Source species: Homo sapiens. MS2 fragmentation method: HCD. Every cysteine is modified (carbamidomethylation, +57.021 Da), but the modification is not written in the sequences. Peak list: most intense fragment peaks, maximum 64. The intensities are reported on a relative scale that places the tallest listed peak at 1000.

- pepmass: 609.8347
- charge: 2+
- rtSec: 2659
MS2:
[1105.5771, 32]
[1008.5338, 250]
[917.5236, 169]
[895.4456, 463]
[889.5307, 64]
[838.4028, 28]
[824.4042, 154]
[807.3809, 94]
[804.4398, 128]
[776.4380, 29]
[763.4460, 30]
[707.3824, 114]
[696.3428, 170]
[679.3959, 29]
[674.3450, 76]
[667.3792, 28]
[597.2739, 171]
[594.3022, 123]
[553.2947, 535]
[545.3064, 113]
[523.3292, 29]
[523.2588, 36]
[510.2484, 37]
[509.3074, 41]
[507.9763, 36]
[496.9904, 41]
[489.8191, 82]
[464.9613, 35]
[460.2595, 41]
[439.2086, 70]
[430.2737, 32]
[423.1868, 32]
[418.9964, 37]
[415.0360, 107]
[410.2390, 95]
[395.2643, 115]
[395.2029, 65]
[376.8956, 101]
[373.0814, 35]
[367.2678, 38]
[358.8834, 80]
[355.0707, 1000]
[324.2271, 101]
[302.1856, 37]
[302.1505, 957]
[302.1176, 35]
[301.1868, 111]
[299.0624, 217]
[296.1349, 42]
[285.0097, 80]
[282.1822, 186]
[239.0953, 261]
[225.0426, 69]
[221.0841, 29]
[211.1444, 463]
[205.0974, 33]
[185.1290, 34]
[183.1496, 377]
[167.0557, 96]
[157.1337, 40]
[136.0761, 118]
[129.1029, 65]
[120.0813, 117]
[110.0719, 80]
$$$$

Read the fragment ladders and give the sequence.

From precursor m/z 609.8347 and charge 2+, the neutral mass comes to 1217.655 Da.

y ladder as read from the C-terminus, with water plus a proton (19.018) as the base:
y1 205.0974: +186.0796 = W
y2 302.1505: +97.0531 = P
y3 439.2086: +137.0581 = H
y4 510.2484: +71.0398 = A
y5 597.2739: +87.0255 = S
y6 696.3428: +99.0689 = V
y7 824.4042: +128.0614 = Q
y8 895.4456: +71.0414 = A
y9 1008.5338: +113.0882 = L/I
y10 1105.5771: +97.0433 = P
Subtract the last y ion from the whole peptide (MH+): 113.09 = L/I

The b-ion series, read from the N-terminus, with a start of 1.007 (one proton):
b2 211.1444: +210.1371 = a gap that fits L/I + P (order open)
b3 324.2271: +113.0827 = L/I
b4 395.2643: +71.0372 = A
b5 523.3292: +128.0649 = Q
b 917.5236: +394.1944 = an unread stretch
What is left from the last b ion to MH+ less water: 283.13 = a gap that fits P + W (order open)

Record: peptide LPLAQVSAHPW, matched; mass 1217.656 Da, calculated. Note that the steps do not separate L from I.

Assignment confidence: 0.99
Fragment matches: imm H at 110.0719, internal LA-CO at 157.1337, a2+ at 183.1496, internal LA at 185.1290, y1+ at 205.0974, b2+ at 211.1444, internal PLA at 282.1822, internal SAH at 296.1349, y2+ at 302.1505, b3+ at 324.2271, a4+ at 367.2678, internal VSAH at 395.2029, b4+ at 395.2643, internal PLAQ at 410.2390, y3+ at 439.2086, internal PLAQV at 509.3074, y4+ at 510.2484, b5+ at 523.3292, y10++ at 553.2947, y5+ at 597.2739, y6+ at 696.3428, b8-NH3+ at 763.4460, y7-NH3+ at 807.3809, y7+ at 824.4042, a9+ at 889.5307, y8+ at 895.4456, b9+ at 917.5236, y9+ at 1008.5338, y10+ at 1105.5771